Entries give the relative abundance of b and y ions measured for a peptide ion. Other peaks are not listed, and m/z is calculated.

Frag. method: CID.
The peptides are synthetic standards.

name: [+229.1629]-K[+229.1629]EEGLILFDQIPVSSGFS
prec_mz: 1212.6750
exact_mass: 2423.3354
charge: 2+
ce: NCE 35
Mass	intensity [%]	annotation
484.204	3	y5
587.428	4	b1
680.325	55	y7
716.471	5	b2
752.445	60	b9++
793.409	5	y8
816.474	62	b10++
845.513	10	b3
873.016	60	b11++
902.535	4	b4
921.468	8	y9
971.077	22	b13++
1014.593	5	b14++
1015.619	22	b5
1058.109	3	b15++
1086.620	10	b16++
1128.703	33	b6
1160.154	8	b17++
1241.787	26	b7
1296.647	2	y12
1388.855	21	b8
1503.882	47	b9
1631.941	27	b10
1745.025	100	b11
1941.146	2	b13
END

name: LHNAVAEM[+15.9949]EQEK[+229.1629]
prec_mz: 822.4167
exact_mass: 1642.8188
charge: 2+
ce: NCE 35
Mass	intensity [%]	annotation
251.150	17	b2
365.193	14	b3
376.276	20	y1
436.230	17	b4
505.318	17	y2
506.232	2	b9++
535.299	42	b5
555.271	2	y7++
604.805	7	y8++
606.336	28	b6
633.377	17	y3
634.782	4	b11++
697.345	12	y10++
735.378	20	b7
762.419	29	y4
765.875	23	y11++
882.414	10	b8
909.455	23	y5
1011.456	11	b9
1038.497	40	y6
1109.535	100	y7
1139.515	10	b10
1208.603	27	y8
1268.558	12	b11
1279.640	18	y9
1393.683	34	y10
END

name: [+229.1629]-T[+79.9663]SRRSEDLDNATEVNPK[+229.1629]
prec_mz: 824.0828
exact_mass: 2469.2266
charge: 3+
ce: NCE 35
Mass	intensity [%]	annotation
294.189	3	y3++
343.724	2	y4++
376.276	14	y1
405.713	1	b4++
411.184	3	b1
449.229	1	b5++
458.769	2	y6++
473.328	61	y2
513.750	15	b6++
551.309	3	y8++
571.264	35	b7++
587.371	34	y3
608.822	4	y9++
627.806	12	b8++
654.317	7	b3
685.319	100	b9++
686.440	41	y4
722.878	10	y11++
742.341	7	b10++
777.859	26	b11++
787.399	23	y12++
810.418	8	b4
815.482	52	y5
830.915	2	y13++
892.904	37	b13++
897.451	2	b5
908.966	7	y14++
916.530	11	y6
942.439	30	b14++
987.016	4	y15++
987.567	11	y7
999.460	32	b15++
1026.493	1	b6
1030.532	14	y16++
1047.986	3	b16++
1101.610	72	y8
1141.520	2	b7
1216.637	3	y9
1254.604	2	b8
1329.721	20	y10
1444.748	5	y11
END

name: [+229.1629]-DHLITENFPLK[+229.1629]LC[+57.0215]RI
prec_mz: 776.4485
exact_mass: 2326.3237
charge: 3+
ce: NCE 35
Mass	intensity [%]	annotation
345.197	55	b1
354.716	3	b4++
405.240	7	b5++
448.234	7	y3
459.791	7	y5++
469.761	7	b6++
482.256	28	b2
526.782	14	b7++
561.318	10	y4
564.860	38	y7++
595.340	41	b3
600.317	14	b8++
638.394	28	y8++
648.843	7	b9++
695.416	62	y9++
705.385	7	b10++
708.424	59	b4
759.937	21	y10++
809.472	7	b5
810.461	41	y11++
867.003	48	y12++
884.014	14	b11++
918.576	10	y5
923.545	31	y13++
938.514	17	b6
940.556	14	b12++
992.074	100	y14++
1020.571	14	b13++
1031.660	10	y6
1052.557	14	b7
1128.712	41	y7
1199.626	10	b8
1275.781	7	y8
1389.824	7	y9
1619.914	3	y11
END